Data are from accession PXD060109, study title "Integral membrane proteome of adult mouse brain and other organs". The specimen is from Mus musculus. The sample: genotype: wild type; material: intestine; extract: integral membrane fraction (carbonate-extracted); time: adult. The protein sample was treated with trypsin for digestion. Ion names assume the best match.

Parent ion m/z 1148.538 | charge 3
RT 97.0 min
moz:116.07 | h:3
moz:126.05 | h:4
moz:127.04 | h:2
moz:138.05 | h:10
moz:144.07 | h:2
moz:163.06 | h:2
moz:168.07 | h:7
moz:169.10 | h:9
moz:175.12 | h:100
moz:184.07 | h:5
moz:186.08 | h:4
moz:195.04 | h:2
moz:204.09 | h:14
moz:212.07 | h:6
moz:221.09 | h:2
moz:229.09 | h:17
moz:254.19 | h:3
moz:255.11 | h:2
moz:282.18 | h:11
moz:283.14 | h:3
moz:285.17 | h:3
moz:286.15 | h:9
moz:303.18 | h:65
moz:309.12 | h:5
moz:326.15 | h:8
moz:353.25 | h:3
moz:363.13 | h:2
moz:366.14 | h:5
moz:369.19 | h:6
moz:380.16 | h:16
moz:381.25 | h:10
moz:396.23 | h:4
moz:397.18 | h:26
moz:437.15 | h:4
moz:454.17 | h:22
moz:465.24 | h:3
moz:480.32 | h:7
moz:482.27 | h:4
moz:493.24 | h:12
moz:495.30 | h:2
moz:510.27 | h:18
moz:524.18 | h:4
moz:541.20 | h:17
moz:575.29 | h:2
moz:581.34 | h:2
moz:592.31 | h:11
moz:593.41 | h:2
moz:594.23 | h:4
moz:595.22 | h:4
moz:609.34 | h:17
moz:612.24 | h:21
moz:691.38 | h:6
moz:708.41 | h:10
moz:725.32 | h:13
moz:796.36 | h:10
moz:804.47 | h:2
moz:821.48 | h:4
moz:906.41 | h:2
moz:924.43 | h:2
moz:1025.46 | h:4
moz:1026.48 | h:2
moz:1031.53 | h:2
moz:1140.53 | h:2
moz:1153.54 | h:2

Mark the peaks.
175.12 -> y1 +R, 303.18 -> y2 +Q, 454.17 -> y3 +C[Trioxidation], 541.20 -> y4 +S, 612.24 -> y5 +A, 725.32 -> y6 +L, 796.36 -> y7 +A, 1025.46 -> y9 +TQ, 229.09 -> b2 +NN, 326.15 -> b3 +P, 397.18 -> b4 +A, 510.27 -> b5 +I, 609.34 -> b6 +V, 708.41 -> b7 +V, 821.48 -> b8 +I, 285.17 -> y2-H2O, 286.15 -> y2-NH3, 437.15 -> y3-NH3, 524.18 -> y4-NH3, 594.23 -> y5-H2O, 906.41 -> y8-H2O, 212.07 -> b2-NH3, 309.12 -> b3-NH3, 380.16 -> b4-NH3, 493.24 -> b5-NH3, 592.31 -> b6-NH3, 691.38 -> b7-NH3, 804.47 -> b8-NH3, 369.19 -> a4, 482.27 -> a5, 581.34 -> a6, 169.10 -> internal PA, 282.18 -> internal PAI, 283.14 -> internal NPA, 381.25 -> internal PAIV, 396.23 -> internal NPAI, 480.32 -> internal PAIVV

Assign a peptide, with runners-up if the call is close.
NNPAIVVIGNNGQINYDHQNDGATQALASC[Trioxidation]QR
Confidence in the match: fairly high, 90%

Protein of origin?
Protein ERGIC-53 (Lman1, Q9D0F3), residues 169 to 200.

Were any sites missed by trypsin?
No missed sites.

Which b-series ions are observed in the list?
b2, b3, b4, b5, b6, b7 and b8.